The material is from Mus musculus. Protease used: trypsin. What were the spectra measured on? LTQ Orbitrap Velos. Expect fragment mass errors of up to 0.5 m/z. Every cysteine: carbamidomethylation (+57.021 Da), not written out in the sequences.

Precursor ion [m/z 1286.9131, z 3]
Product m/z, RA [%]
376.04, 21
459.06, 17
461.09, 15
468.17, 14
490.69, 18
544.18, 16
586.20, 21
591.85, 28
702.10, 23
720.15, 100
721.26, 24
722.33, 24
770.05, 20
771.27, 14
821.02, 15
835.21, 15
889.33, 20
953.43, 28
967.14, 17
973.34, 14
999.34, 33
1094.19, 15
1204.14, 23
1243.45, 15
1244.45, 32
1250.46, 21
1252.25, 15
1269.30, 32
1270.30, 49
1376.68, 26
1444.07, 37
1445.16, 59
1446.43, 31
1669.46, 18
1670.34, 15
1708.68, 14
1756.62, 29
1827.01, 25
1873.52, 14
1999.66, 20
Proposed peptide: MSLEFATGDSTQPNGGLSHTGTPKPPGVQMDQPCCR (possible, 60%)
Neutral mass: 3857.717 Da
Annotation: {"b4": 461.09, "y4": 591.85, "y5-H2O": 702.10, "y5": 720.15, "y5 isotope": 721.26, "y6": 835.21, "b27(3+)": 889.33, "y8": 1094.19, "y35(3+)": 1243.45, "y10 or b12-H2O": 1250.46, "y27-H2O(2+)": 1445.16, "y14": 1669.46, "y14 isotope": 1670.34}